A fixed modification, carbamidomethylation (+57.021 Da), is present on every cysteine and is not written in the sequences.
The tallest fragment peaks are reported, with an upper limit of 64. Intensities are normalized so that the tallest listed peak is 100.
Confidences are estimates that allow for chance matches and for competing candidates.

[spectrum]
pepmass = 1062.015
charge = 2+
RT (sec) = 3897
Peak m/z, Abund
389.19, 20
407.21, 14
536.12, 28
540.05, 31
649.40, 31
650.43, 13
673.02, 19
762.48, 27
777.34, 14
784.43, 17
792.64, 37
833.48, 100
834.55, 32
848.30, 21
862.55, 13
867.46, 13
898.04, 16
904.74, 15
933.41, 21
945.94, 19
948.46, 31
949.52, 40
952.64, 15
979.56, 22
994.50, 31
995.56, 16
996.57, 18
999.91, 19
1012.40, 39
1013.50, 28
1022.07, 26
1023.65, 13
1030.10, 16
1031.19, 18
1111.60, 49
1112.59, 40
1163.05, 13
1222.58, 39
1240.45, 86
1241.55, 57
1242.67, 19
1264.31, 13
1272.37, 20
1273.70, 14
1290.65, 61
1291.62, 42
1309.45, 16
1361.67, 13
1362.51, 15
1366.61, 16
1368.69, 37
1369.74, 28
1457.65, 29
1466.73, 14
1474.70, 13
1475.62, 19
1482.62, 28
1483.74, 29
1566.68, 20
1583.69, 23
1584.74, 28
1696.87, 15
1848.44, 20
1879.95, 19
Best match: (-17.03)-QSLVETNKEYDALLEEMK 99%
Modified residues: cyclisation to pyroglutamate on the N-terminus
Theoretical neutral mass: 2122.0140 Da
Source protein: Uncharacterized protein (TCDM_10700, V5B6S0)
Position in protein: 283-300
Precursor neutral mass: 2122.015 Da
Ions assigned: y3-H2O+ (389.19), y3+ (407.21), y4+ (536.12), b5+ (540.05), y5+ (649.40), y5+ isotope (650.43), y6+ (762.48), y13++ (792.64), y7+ (833.48), y7+ isotope (834.55), y8+ (948.46), b9-H2O+ (994.50), b9+ (1012.40), b9+ isotope (1013.50), y9+ (1111.60), y9+ isotope (1112.59), y10+ (1240.45), y10+ isotope (1241.55), b11-NH3+ (1273.70), b11+ (1290.65), b11+ isotope (1291.62), b12+ (1361.67), y11+ (1368.69), y11+ isotope (1369.74), b13-NH3+ (1457.65), b13+ (1474.70), y12+ (1482.62), y12+ isotope (1483.74), y13-NH3+ (1566.68), y13+ (1583.69)

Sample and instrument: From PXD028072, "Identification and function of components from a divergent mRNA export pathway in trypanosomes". The specimen is from Trypanosoma cruzi Dm28c. Affinity-purified proteins were run into 4–12% NuPAGE gel, silver-stained, excised and digested in-gel with trypsin; peptides were analysed by nano LC-MS/MS on C18 with an Orbitrap (data-dependent CID). Conditions of this sample: strain: Dm28c; genotype: wild type. The proteins had been digested by trypsin. Acquired on LTQ Orbitrap XL ETD. The fragment scans are low resolution (about ±0.5 m/z).